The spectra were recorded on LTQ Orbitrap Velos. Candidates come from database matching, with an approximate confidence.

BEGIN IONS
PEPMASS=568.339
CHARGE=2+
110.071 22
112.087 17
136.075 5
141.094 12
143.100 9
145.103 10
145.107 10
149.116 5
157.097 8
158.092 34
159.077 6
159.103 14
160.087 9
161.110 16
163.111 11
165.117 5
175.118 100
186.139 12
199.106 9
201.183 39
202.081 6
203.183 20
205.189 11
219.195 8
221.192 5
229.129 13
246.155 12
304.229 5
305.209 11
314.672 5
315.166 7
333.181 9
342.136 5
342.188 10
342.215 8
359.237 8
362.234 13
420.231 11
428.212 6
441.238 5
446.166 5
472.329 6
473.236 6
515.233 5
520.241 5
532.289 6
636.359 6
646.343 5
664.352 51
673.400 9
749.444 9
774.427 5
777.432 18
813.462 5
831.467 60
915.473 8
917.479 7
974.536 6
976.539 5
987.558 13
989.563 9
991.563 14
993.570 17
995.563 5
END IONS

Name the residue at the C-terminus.
Residue: arginine (R).

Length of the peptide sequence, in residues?
It contains 8 residues.

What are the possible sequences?
[+304.2054]-GTSNLLAR [confident]

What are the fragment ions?
m/z 175.118: y1
m/z 246.155: y2
m/z 359.237: y3
m/z 472.329: y4
m/z 673.400: y6
m/z 774.427: y7
m/z 362.234: b1
m/z 664.352: b4
m/z 777.432: b5
m/z 158.092: y1-NH3
m/z 229.129: y2-NH3
m/z 342.215: y3-NH3
m/z 532.289: b3-H2O
m/z 646.343: b4-H2O
m/z 636.359: a4
m/z 749.444: a5
m/z 315.166: SNL internal
m/z 112.087: immonium R-NH3
m/z 305.209: tag ion